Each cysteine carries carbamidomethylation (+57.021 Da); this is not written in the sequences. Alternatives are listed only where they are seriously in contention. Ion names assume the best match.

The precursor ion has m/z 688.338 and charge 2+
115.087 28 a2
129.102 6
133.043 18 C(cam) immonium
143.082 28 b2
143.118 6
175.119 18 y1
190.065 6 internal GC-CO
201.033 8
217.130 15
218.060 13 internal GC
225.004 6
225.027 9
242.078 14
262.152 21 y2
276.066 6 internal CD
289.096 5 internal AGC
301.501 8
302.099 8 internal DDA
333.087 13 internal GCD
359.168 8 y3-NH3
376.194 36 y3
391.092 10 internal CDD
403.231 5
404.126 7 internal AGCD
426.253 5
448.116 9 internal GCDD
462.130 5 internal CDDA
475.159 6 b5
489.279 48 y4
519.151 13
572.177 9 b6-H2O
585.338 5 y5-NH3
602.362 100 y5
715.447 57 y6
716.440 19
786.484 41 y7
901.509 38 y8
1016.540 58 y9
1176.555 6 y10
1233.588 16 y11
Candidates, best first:
  AAGCDDAILLNSR, firm
Chemical formula: C55H94N18O21S
Intensity explained: 84%
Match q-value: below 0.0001
Precursor neutral mass: 1374.661 Da

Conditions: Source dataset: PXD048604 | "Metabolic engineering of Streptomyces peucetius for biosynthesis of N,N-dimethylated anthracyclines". Species: Streptomyces peucetius subsp. caesius. Enzyme: trypsin. Recorded with HCD fragmentation (instrument: Q Exactive HF).